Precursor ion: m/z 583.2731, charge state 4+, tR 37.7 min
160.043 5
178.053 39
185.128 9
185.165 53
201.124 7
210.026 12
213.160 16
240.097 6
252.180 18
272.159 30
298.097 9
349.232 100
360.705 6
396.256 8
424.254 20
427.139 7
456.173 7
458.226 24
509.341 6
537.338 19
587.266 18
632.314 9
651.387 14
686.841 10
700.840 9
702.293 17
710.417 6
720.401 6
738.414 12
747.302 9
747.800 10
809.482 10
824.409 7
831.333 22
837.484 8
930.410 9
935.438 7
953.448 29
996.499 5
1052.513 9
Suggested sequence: R(+10)VSALNSVHC(cam)EHVEDEGESR(+10) (99%)
Molecular formula: C80[13C]12H148N24[15N]8O36S; Monoisotopic mass: 2329.0620 Da; Precursor mass error: +0.6 ppm; Explained intensity: 45%; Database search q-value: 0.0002; Observed mass: 2329.063 Da
Fragment assignments: 185.128 = y_1; 272.159 = y_2; 360.705 = b_7-H2O++; 424.254 = b_4; 427.139 = internal HC(cam)E; 458.226 = y_4; 509.341 = a_5; 537.338 = b_5; 587.266 = y_5; 632.314 = b_11++; 651.387 = b_6; 700.840 = b_12++; 702.293 = y_6; 710.417 = a_7; 720.401 = b_7-H2O; 738.414 = b_7; 747.302 = y_12++; 747.800 = y_12++ 13C; 809.482 = a_8; 831.333 = y_7; 837.484 = b_8; 930.410 = y_8

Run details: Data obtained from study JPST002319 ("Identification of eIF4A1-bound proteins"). The sample originates from Homo sapiens. The sample was digested using trypsin. Data were collected on Q Exactive.